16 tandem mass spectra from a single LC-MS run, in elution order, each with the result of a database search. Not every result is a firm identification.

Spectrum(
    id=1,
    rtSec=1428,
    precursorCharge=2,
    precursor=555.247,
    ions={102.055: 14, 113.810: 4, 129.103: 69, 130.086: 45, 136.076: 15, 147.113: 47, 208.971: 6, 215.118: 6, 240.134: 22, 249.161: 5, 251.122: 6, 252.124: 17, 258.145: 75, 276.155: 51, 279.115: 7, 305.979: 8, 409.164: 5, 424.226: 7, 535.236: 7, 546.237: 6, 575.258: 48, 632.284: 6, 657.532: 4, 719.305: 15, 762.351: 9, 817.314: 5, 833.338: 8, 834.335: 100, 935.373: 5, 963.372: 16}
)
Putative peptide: (ac)-RFNDGSDEK, likely, 80%
Observed mass: 1108.479 Da
Fragment ions: 102.055 -> imm(E), 129.103 -> y1-H2O, 130.086 -> y1-NH3, 147.113 -> y1, 258.145 -> y2-H2O, 276.155 -> y2, 409.164 -> b7-NH3^2, 535.236 -> y5, 546.237 -> p-H2O^2, 575.258 -> b4, 632.284 -> b5, 719.305 -> b6, 817.314 -> b7-NH3, 834.335 -> b7, 963.372 -> b8

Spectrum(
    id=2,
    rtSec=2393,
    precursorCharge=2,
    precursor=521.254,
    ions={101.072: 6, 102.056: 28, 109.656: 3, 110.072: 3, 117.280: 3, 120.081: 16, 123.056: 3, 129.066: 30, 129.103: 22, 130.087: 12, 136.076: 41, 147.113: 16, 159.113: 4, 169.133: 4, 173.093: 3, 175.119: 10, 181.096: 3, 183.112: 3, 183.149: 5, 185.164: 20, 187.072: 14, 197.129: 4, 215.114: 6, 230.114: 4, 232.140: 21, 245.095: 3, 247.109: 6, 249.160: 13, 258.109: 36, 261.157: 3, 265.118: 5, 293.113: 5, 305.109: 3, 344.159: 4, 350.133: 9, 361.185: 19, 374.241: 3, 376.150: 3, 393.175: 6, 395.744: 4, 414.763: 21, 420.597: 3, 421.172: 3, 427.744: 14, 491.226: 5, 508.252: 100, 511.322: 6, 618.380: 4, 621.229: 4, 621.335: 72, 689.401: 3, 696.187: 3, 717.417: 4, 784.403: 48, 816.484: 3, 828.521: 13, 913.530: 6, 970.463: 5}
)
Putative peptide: AGEYIFE(cam)R, toss-up, 45%
Observed mass: 1040.493 Da
Fragment ions: 101.072 -> a2, 102.056 -> imm(E), 120.081 -> imm(F), 129.066 -> b2, 136.076 -> imm(Y), 175.119 -> y1, 187.072 -> int. GE, 230.114 -> a3, 258.109 -> b3, 265.118 -> int. EY-CO, 293.113 -> int. EY, 344.159 -> y2-NH3, 350.133 -> int. GEY, 361.185 -> y2, 393.175 -> a4, 421.172 -> b4, 491.226 -> y3-NH3, 508.252 -> y3, 621.335 -> y4, 784.403 -> y5, 970.463 -> y7

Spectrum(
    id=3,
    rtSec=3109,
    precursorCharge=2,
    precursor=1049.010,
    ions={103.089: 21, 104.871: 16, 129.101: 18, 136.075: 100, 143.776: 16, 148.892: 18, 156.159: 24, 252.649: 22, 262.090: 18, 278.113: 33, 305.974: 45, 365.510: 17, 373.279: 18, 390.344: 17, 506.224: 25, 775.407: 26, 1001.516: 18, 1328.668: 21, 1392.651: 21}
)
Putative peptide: GGYVEVVNM(ox)DAAVQQQMLK picked at isotope +1, toss-up, 55%; alternatively GGYVEVVNMDAAVQQQM(ox)LK picked at isotope +1, long shot, 5%
Observed mass: 2096.005 Da (M+1 peak)
Fragment ions, taking the likeliest candidate: 129.101 -> y1-H2O, 136.075 -> imm(Y), 278.113 -> b3, 506.224 -> b5, 775.407 -> y6, 1328.668 -> y12-CH4SO, 1392.651 -> y12

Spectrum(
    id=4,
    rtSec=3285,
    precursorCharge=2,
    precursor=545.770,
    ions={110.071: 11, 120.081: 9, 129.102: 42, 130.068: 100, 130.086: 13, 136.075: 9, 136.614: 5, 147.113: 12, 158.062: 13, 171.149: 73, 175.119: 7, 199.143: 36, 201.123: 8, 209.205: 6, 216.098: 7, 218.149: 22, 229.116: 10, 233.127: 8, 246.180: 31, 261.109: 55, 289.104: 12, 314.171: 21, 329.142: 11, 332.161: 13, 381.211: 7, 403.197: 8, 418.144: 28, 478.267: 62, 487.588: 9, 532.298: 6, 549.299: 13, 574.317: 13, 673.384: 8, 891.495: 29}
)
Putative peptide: (+26)-MMEVAAADVK, very likely, 90%
Species: Homo sapiens | Observed mass: 1089.525 Da | Stretches of unproven order: A5-D8
Fragment ions: 129.102 -> y1-H2O, 130.068 -> a1, 130.086 -> y1-NH3, 147.113 -> y1, 158.062 -> b1, 246.180 -> y2, 261.109 -> a2, 289.104 -> b2, 329.142 -> int. AAAD, 418.144 -> b3, 574.317 -> y6, 673.384 -> y7

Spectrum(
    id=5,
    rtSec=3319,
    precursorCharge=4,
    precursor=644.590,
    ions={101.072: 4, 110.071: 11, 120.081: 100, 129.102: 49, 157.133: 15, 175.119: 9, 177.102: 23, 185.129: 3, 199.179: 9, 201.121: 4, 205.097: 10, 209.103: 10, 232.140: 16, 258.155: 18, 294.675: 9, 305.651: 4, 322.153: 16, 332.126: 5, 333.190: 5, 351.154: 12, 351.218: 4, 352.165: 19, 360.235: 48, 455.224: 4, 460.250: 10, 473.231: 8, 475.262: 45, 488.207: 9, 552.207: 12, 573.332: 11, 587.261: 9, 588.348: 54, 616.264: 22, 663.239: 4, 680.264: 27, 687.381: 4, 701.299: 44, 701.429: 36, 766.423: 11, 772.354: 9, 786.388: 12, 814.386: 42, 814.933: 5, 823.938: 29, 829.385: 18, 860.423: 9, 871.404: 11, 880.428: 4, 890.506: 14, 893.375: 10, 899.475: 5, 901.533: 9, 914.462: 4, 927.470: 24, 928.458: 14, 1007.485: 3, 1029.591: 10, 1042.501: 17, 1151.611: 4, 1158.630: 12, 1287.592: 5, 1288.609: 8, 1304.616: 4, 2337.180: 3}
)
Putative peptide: AAM(ox)EPIVISAKTMLESAGGLIQTAR picked at isotope +1, long shot, 35%; alternatively AAMEPIVISAKTM(ox)LESAGGLIQTAR picked at isotope +1, long shot, 10%
Observed mass: 2574.331 Da (M+1 peak)
Fragment ions, taking the likeliest candidate: 101.072 -> imm(Q), 175.119 -> y1, 294.675 -> y5^2, 351.218 -> y6^2, 475.262 -> y4, 588.348 -> y5, 701.429 -> y6, 928.458 -> b19-H2O^2

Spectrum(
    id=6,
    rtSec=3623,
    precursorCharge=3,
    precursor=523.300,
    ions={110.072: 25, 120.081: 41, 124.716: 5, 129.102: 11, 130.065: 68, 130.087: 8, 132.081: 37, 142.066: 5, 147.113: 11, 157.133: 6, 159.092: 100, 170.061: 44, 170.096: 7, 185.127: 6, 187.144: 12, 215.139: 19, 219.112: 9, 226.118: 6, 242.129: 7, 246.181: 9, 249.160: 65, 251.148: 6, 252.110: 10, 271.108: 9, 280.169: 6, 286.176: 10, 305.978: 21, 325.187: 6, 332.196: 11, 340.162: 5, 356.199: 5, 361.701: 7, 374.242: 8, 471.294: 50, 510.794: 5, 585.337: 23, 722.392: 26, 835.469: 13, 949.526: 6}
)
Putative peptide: WTLAFLLHNPQVK picked at isotope +1, near certain, 99%
Species: Homo sapiens | Observed mass: 1566.878 Da (M+1 peak) | Stretches of unproven order: W1-L6
Fragment ions: 110.072 -> imm(H), 120.081 -> imm(F), 129.102 -> y1-H2O, 130.087 -> y1-NH3, 147.113 -> y1, 157.133 -> int. LA-CO, 159.092 -> imm(W), 185.127 -> int. LA, 187.144 -> int. TL-CO, 215.139 -> int. TL, 219.112 -> int. AF, 226.118 -> int. PQ, 246.181 -> y2, 251.148 -> int. LH, 252.110 -> int. HN, 286.176 -> int. TLA, 325.187 -> int. PQV, 332.196 -> int. LAF, 340.162 -> int. NPQ, 361.701 -> y6^2, 374.242 -> y3, 471.294 -> y4, 585.337 -> y5, 722.392 -> y6, 835.469 -> y7

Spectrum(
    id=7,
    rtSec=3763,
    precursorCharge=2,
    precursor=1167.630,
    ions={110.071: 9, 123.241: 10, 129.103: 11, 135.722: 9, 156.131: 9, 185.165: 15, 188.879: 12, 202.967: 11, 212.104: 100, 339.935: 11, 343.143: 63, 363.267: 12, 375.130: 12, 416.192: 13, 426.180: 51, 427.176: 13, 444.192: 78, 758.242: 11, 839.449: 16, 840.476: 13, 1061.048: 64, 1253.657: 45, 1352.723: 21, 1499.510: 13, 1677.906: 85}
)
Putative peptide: LVPNMTPEVVGEQVTSYLTKK picked at isotope +1, very likely, 90%
Species: Homo sapiens | Observed mass: 2333.245 Da (M+1 peak) | Stretches of unproven order: L1-V2, P3-T6, P7-V9, G11-V14, T15-K21
Fragment ions: 185.165 -> a2, 343.143 -> int. PNM, 839.449 -> y15^2, 840.476 -> y7, 1061.048 -> y19^2, 1253.657 -> y11, 1352.723 -> y12, 1677.906 -> y15

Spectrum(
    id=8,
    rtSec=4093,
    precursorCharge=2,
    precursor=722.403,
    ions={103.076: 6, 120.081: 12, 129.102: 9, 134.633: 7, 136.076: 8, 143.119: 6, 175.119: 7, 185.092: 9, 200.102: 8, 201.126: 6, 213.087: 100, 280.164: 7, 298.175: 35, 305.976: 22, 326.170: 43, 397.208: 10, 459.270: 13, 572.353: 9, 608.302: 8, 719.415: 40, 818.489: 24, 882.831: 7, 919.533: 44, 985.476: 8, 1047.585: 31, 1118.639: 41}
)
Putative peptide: (+26)-EGIAQTVFLGLNR, very likely, 90%
Species: Homo sapiens | Observed mass: 1442.791 Da | Stretches of unproven order: E1-G2, G10-N12
Fragment ions: 120.081 -> imm(F), 175.119 -> y1, 185.092 -> a2, 200.102 -> int. AQ, 213.087 -> b2, 298.175 -> a3, 326.170 -> b3, 397.208 -> b4, 459.270 -> y4, 572.353 -> y5, 608.302 -> b6-H2O, 719.415 -> y6, 818.489 -> y7, 919.533 -> y8, 1047.585 -> y9, 1118.639 -> y10

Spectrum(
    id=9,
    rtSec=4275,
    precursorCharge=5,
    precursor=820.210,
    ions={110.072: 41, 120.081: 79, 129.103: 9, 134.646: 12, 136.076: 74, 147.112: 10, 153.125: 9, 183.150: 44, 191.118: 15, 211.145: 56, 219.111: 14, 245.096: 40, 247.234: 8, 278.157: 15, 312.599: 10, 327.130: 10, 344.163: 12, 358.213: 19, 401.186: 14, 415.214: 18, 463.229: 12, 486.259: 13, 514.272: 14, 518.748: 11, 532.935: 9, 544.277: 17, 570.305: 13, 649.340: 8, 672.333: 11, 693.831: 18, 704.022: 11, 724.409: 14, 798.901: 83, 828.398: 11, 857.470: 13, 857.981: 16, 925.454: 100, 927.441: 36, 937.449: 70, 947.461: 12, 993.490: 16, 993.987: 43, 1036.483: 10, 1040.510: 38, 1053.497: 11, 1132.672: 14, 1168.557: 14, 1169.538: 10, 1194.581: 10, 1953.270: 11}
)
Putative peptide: AFITHGGAN(deam)GIYEAIYHGIPM(ox)VGIPLFADQPDNIAHMK picked at isotope +1, very likely, 90%
Species: Homo sapiens | Observed mass: 4096.014 Da (M+1 peak) | Stretches of unproven order: A1-F2, I3-H5, G6-G10, Y12-G18, P20-I24, P25-L26, F27-A28, D32-I34
Fragment ions: 110.072 -> imm(H), 120.081 -> imm(F), 129.103 -> y1-H2O, 136.076 -> imm(Y), 147.112 -> y1, 183.150 -> int. IP-CO, 191.118 -> a2, 211.145 -> int. IP, 219.111 -> b2, 245.096 -> int. PM(ox), 278.157 -> y2, 327.130 -> int. PDN, 344.163 -> int. PM(ox)V, 358.213 -> int. PLF, 401.186 -> int. PM(ox)VG, 415.214 -> y3, 463.229 -> y8^2, 486.259 -> y4, 514.272 -> int. PM(ox)VGI, 518.748 -> y9-NH3^2, 532.935 -> y14^3, 544.277 -> int. PLFAD, 570.305 -> b5, 672.333 -> int. PLFADQ, 693.831 -> y12^2, 704.022 -> y19^3, 798.901 -> y14^2, 828.398 -> y7, 925.454 -> y8, 927.441 -> b10, 937.449 -> b18^2, 993.987 -> b19^2, 1036.483 -> y9-NH3, 1040.510 -> b11, 1053.497 -> y9, 1168.557 -> y10

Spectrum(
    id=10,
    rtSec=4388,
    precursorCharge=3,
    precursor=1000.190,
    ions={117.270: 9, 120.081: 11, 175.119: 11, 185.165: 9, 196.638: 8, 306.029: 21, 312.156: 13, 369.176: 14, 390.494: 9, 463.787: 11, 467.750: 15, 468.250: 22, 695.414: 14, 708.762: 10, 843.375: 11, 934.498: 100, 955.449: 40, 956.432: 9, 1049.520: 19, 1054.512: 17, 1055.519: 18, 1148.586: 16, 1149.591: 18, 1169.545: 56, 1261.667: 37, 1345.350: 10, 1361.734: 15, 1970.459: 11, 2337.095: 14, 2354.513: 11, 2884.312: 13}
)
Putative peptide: DFVDHIDLVDPVDGVVLVDPEYLKER picked at isotope +2, very likely, 90%
Species: Homo sapiens | Observed mass: 2997.548 Da (M+2 peak) | Stretches of unproven order: D1-L8, P11-V16, P20-E25
Fragment ions: 120.081 -> imm(F), 175.119 -> y1, 312.156 -> int. VDP, 369.176 -> int. PVDG, 467.750 -> y7^2, 468.250 -> y7^2 M+1, 934.498 -> y7, 955.449 -> b8, 1049.520 -> y8, 1054.512 -> b9, 1055.519 -> b9 M+1, 1148.586 -> y9, 1149.591 -> y9 M+1, 1169.545 -> b10, 1261.667 -> y10

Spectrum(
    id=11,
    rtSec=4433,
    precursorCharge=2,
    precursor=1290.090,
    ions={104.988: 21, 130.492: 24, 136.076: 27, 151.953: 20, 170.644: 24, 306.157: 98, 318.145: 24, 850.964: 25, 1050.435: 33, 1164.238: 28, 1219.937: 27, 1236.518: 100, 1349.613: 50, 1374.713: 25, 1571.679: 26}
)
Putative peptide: YTAFLYN(deam)DQLIWSGLEQDDMR, toss-up, 40%; alternatively YTAFLYNDQLIWSGLEQDDMR picked at isotope +1, long shot, 15%; alternatively YTAFLYNDQ(deam)LIWSGLEQDDMR, long shot, 5%
Observed mass: 2578.165 Da
Fragment ions, taking the likeliest candidate: 136.076 -> imm(Y), 306.157 -> y2, 318.145 -> b3-H2O, 1050.435 -> y9, 1236.518 -> y10, 1349.613 -> y11

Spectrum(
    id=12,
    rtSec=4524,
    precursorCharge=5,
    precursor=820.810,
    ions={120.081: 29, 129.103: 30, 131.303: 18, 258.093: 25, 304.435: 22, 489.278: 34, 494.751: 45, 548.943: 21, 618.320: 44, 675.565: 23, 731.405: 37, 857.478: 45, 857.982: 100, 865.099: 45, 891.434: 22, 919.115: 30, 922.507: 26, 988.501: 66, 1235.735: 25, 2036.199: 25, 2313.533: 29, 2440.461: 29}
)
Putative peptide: KFDLGQDVIDFTGHALALYRTDDYLDQPC(cam)LETVNR picked at isotope +1, toss-up, 55%
Observed mass: 4099.014 Da (M+1 peak)
Fragment ions: 120.081 -> imm(F), 258.093 -> int. PC(cam), 489.278 -> y4, 494.751 -> y8^2, 548.943 -> b15^3, 618.320 -> y5, 731.405 -> y6, 891.434 -> y7, 919.115 -> b24^3, 988.501 -> y8

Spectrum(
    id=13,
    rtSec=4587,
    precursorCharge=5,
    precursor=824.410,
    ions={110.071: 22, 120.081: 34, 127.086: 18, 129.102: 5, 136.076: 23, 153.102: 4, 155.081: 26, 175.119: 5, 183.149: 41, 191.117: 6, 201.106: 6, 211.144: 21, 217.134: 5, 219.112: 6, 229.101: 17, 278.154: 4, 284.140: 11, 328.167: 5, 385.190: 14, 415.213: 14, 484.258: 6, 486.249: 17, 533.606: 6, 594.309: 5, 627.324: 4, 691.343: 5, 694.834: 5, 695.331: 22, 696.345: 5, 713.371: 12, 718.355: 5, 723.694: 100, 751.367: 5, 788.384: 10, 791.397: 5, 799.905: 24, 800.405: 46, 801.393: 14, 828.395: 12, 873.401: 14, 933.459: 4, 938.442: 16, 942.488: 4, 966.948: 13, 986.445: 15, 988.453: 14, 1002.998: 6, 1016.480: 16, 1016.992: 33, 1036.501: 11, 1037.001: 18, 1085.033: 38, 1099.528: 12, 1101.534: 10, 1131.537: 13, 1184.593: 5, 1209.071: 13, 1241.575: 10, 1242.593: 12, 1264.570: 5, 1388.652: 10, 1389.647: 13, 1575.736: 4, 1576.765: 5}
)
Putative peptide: AFITHGGTNGIYEAIYHGVPMVGVPM(ox)FADQPDNIAHMK picked at isotope +3, long shot, 25%; alternatively AFITHGGTNGIYEAIYHGVPM(ox)VGVPMFADQPDNIAHMK picked at isotope +3, long shot, 20%; alternatively AFITHGGTN(deam)GIYEAIYHGVPM(ox)VGVPMFADQPDNIAHMK picked at isotope +2, long shot, 10%
Observed mass: 4117.014 Da (M+3 peak)
Fragment ions, taking the likeliest candidate: 110.071 -> imm(H), 120.081 -> imm(F), 129.102 -> y1-H2O, 136.076 -> imm(Y), 191.117 -> a2, 201.106 -> b2-H2O, 219.112 -> b2, 278.154 -> y2, 328.167 -> int. VPM, 385.190 -> int. GVPM, 415.213 -> y3, 484.258 -> int. PMVGV, 486.249 -> y4, 627.324 -> b6, 696.345 -> y6-NH3, 713.371 -> y6, 828.395 -> y7, 938.442 -> b10-H2O, 1036.501 -> y9-NH3, 1184.593 -> b23-H2O^2

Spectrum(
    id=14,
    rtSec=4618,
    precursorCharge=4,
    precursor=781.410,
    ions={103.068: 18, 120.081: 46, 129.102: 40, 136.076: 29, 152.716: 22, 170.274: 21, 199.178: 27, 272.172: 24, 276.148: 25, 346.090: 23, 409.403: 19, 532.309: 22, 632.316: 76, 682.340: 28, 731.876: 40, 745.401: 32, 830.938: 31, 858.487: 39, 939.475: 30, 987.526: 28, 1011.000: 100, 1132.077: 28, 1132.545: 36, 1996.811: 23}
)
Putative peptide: FRGFGGVRIEEDVVVTDSGIELLTC(cam)VPR picked at isotope +2, very likely, 90%
Species: Homo sapiens | Observed mass: 3121.611 Da (M+2 peak) | Stretches of unproven order: F1-D12, T16-G19, T24-V26, P27-R28
Fragment ions: 120.081 -> imm(F), 272.172 -> y2, 632.316 -> y5, 682.340 -> b12^2, 731.876 -> b13^2, 745.401 -> y6, 830.938 -> b15^2, 858.487 -> y7, 987.526 -> y8, 1011.000 -> b19^2, 1132.077 -> b21^2

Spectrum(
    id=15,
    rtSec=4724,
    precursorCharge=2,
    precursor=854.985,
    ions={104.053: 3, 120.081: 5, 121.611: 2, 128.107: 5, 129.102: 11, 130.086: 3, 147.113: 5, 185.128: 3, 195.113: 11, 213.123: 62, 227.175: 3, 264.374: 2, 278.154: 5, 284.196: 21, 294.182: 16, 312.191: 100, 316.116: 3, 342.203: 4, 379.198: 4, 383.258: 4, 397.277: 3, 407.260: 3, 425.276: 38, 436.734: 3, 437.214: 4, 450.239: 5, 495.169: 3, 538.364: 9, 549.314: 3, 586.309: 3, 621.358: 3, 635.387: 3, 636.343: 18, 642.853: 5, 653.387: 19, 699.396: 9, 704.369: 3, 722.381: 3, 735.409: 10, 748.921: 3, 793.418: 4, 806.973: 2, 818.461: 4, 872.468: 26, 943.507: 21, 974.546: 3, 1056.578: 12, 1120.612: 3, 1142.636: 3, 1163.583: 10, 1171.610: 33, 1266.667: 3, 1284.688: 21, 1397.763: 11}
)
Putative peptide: (ac)-LGVLIDLAHVSVATMK, very likely, 90%
Species: Homo sapiens | Observed mass: 1707.955 Da | Stretches of unproven order: L1-G2
Fragment ions: 104.053 -> imm(M), 128.107 -> a1, 129.102 -> y1-H2O, 130.086 -> y1-NH3, 147.113 -> y1, 185.128 -> a2, 195.113 -> b2-H2O, 213.123 -> b2, 227.175 -> int. LI, 278.154 -> y2, 284.196 -> a3, 294.182 -> b3-H2O, 312.191 -> b3, 342.203 -> int. LID, 379.198 -> y3, 407.260 -> b4-H2O, 425.276 -> b4, 436.734 -> y8^2, 437.214 -> int. DLAH, 450.239 -> y4, 538.364 -> b5, 549.314 -> y5, 586.309 -> y11^2, 621.358 -> b12-H2O^2, 635.387 -> b6-H2O, 636.343 -> y6, 642.853 -> y12^2, 653.387 -> b6, 699.396 -> y13^2, 735.409 -> y7, 748.921 -> y14^2, 872.468 -> y8, 943.507 -> y9, 1056.578 -> y10, 1142.636 -> b11-H2O, 1171.610 -> y11, 1266.667 -> y12-H2O, 1284.688 -> y12, 1397.763 -> y13

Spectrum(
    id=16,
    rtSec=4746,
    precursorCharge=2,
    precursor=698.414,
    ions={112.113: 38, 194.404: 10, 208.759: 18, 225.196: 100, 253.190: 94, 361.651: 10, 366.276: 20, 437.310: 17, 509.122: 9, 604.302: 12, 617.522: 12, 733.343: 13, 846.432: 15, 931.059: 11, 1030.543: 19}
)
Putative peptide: (+26)-LLIALLESNQQK, very likely, 85%
Species: Homo sapiens | Observed mass: 1394.813 Da | Stretches of unproven order: L1-L2, S8-K12
Fragment ions: 112.113 -> a1, 225.196 -> a2, 253.190 -> b2, 366.276 -> b3, 437.310 -> b4, 604.302 -> y5, 733.343 -> y6, 846.432 -> y7, 1030.543 -> y9

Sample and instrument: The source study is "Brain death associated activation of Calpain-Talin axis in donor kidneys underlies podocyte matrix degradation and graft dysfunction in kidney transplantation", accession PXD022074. Taxonomy: Homo sapiens. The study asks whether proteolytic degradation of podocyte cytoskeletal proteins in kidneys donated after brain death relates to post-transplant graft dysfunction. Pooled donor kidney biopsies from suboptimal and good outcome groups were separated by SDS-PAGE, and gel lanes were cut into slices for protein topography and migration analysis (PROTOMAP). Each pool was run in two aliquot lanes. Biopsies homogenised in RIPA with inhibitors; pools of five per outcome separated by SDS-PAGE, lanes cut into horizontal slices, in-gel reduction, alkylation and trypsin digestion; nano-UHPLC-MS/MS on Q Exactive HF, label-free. Conditions of this sample: run type: fraction series; material: kidney cortex biopsy, pooled; fraction: gel slice 13. Proteins were cut into peptides with trypsin. Recorded on Q Exactive HF.